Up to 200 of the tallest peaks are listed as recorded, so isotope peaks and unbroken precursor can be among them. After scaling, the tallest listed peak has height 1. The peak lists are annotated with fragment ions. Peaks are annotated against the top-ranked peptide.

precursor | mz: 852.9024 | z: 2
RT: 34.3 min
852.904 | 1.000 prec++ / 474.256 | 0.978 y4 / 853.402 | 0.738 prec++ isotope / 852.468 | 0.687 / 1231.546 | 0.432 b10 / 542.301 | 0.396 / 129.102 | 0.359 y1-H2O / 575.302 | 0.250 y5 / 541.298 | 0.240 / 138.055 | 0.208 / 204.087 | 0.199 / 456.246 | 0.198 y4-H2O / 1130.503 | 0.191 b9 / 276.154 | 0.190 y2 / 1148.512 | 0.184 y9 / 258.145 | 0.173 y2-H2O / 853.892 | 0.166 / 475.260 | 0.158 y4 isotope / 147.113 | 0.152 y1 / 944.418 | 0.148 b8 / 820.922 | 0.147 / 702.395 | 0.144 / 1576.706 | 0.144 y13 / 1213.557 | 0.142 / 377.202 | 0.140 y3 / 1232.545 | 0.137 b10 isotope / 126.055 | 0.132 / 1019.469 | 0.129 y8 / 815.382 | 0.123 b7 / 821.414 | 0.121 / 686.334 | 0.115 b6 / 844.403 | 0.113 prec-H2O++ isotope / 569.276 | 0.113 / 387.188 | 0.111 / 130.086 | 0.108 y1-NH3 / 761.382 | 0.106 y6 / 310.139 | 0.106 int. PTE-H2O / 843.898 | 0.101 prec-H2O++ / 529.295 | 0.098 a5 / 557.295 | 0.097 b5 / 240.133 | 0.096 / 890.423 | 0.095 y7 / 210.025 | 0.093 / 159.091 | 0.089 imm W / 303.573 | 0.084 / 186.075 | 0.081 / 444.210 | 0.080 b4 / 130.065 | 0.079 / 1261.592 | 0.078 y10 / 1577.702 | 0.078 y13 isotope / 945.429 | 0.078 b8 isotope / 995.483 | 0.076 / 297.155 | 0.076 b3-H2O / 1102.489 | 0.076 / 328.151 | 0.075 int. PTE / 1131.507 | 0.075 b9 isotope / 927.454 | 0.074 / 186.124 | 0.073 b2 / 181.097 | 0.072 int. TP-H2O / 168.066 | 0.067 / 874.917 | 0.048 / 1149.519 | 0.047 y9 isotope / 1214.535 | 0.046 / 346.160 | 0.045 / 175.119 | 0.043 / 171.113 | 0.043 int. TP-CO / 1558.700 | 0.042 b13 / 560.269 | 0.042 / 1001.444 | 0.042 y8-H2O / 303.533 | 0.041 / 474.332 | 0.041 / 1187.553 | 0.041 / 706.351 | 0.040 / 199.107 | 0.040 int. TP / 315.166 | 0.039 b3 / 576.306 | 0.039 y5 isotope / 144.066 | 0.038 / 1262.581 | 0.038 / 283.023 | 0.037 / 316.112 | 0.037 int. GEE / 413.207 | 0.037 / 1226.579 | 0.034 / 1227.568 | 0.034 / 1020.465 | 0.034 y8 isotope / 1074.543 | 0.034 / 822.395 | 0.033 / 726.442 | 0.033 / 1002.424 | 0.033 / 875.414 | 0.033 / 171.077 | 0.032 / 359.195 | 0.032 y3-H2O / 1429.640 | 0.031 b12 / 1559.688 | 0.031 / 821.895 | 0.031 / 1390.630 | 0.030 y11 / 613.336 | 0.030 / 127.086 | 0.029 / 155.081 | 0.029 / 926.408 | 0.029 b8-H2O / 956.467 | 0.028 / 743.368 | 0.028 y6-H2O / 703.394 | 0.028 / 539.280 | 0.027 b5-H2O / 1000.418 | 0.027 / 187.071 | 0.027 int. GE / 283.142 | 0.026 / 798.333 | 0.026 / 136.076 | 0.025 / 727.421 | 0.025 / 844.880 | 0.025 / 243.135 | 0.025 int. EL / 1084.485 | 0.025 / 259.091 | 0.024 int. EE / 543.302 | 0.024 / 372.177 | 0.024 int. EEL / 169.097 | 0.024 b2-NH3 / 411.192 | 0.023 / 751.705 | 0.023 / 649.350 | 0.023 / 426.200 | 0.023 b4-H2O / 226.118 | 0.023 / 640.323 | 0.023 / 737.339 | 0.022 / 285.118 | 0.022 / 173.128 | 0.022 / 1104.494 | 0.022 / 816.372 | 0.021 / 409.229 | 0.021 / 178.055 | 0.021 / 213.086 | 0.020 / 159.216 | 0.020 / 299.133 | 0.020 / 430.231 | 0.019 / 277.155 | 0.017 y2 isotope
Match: KGEELEEEWTPTEK - 99%
Mass error: +0.7 ppm; Bond coverage: 13 of 13; Species: Homo sapiens; Observed mass: 1703.790 Da; Residues the ladder does not order: none

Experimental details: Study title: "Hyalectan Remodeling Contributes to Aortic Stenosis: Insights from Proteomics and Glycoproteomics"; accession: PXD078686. The sample was obtained from Homo sapiens. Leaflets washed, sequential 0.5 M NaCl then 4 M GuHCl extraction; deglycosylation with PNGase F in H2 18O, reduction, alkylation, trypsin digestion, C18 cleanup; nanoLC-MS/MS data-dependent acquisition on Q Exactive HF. Sample conditions: material: aortic valve leaflet; extract: 4 M guanidine hydrochloride extract (core matrisome), deglycosylated. Proteolysis was carried out with trypsin. The fragmentation method was HCD, and the measurements were made on Q Exactive HF.